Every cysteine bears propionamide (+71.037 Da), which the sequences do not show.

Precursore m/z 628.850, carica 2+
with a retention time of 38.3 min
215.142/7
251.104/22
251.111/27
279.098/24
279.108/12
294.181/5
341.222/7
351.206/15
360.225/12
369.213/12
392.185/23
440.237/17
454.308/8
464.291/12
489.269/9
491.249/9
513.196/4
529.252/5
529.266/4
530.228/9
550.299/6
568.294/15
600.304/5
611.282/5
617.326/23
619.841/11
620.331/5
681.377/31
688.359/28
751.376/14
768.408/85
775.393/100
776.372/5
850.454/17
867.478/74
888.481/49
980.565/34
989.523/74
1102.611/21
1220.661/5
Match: GPLTISAQENVK
ID confidence: secure
Molecular formula: C54H93N15O19
Matched intensity: 44%
Cleavages seen: 8 of 11
Source protein: Intersectin-1 (ITSN1, Q15811)
Protein positions: 730-741
Organism: Homo sapiens
Stretches of unproven order: G1-P2, N10-K12
Ions assigned: y3 360.225, y4 489.269, y5 617.326, y6 688.359, y7 775.393, y8 888.481, y9 989.523, y10 1102.611, b4 369.213, y5-NH3 600.304, b4-H2O 351.206, b5-H2O 464.291, precursor-H2O(2+) 619.841, precursor-NH3(2+) 620.331

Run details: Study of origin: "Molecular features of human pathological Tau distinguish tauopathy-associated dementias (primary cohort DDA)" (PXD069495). Origin (species): Homo sapiens. Conditions of this sample: material: cerebral cortex; clinical group: Alzheimer disease; extract: sarkosyl-insoluble fraction. Enzyme: trypsin. MS instrument: timsTOF Pro.